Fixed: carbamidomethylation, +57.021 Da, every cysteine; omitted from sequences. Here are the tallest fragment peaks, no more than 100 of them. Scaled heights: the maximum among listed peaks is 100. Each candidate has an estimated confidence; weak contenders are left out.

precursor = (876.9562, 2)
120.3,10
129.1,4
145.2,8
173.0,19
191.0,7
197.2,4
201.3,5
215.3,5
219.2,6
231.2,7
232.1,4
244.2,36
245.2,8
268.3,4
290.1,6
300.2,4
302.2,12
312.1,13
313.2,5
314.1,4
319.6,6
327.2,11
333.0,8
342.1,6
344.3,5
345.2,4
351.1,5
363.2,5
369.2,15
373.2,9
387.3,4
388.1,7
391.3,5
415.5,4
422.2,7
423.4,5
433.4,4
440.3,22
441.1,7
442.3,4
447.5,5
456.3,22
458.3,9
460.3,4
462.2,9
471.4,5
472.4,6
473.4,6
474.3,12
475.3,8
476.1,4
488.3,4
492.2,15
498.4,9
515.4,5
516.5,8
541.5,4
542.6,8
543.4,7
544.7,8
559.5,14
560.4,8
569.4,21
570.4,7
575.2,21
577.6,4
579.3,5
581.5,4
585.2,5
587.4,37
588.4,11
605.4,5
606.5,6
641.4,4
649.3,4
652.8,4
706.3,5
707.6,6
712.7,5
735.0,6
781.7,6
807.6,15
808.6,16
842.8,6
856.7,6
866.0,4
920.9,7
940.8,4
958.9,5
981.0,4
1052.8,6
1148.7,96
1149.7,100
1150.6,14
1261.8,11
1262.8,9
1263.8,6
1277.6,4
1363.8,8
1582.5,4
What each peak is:
y3 +TGR	333.0
y4 +E	462.2
y6 +ML	706.3
y7 +T	807.6
y10 +PML	1148.7
y11 +L	1261.8
b2 +TA	173.0
b3 +A	244.2
b4 +F	391.3
b5 +T	492.2
b6 +L	605.4
b4-H2O	373.2
b5-H2O	474.3
b6-H2O	587.4
a2	145.2
a4	363.2
y5 or y10++	575.2
F immonium	120.3
b6-H2O 13C	588.4
y11 13C	1262.8
Best hit: TAAFTLPMLTMLETGR - very strong
Intensity explained: 35% | Backbone bonds with an ion: 9 of 15 | Observed mass: 1751.898 Da

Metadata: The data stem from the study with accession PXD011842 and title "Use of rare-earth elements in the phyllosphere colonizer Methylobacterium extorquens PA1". Source species: Methylorubrum extorquens PA1. The sample: strain: PA1; material: bacterial cells. The peptides come from proteins digested with trypsin. Tandem mass spectra were obtained on Orbitrap Fusion by means of HCD fragmentation. Low-resolution MS/MS; allow 0.5 m/z on fragment masses.